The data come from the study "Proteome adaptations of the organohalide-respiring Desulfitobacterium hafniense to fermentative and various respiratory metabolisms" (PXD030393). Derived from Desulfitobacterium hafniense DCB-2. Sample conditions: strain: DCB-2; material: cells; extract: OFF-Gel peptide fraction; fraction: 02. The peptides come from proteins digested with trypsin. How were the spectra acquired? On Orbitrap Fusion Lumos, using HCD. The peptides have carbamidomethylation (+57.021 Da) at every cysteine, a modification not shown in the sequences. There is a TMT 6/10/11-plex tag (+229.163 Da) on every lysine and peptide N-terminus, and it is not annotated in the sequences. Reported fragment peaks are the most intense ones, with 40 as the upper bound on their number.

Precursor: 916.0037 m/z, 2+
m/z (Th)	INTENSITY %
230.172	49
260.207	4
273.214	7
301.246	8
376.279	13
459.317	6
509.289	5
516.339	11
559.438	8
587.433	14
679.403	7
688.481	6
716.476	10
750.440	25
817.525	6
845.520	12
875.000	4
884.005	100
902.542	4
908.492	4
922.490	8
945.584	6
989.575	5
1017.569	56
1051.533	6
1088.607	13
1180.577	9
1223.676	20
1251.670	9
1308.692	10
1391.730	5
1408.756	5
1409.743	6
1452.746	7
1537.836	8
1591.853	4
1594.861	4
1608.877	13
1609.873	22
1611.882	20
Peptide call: KEEGDAYGM(ox)K
Conf.: very high, 99%
PTMs: oxidation on M9
Monoisotopic mass: 1829.9802 Da
Bond coverage: 9 of 9
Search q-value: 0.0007
Protein's organism: Desulfitobacterium hafniense
Neutral mass: 1829.993 Da
Order not shown by the fragments: none
Peak labels: 230.17: intact tag | 376.28: y1 | 459.32: y2-CH4SO | 509.29: b5^2+ | 516.34: y3-CH4SO | 559.44: a1 | 587.43: b1 | 679.40: y4-CH4SO | 688.48: a2 | 716.48: b2 | 750.44: y5-CH4SO | 817.53: a3 | 845.52: b3 | 884.01: prec-CH4SO^2+ | 902.54: b4 | 922.49: y7-CH4SO | 989.58: a5 | 1017.57: b5 | 1051.53: y8-CH4SO | 1088.61: b6 | 1180.58: y9-CH4SO | 1223.68: a7 | 1251.67: b7 | 1308.69: b8 | 1391.73: b9-CH4SO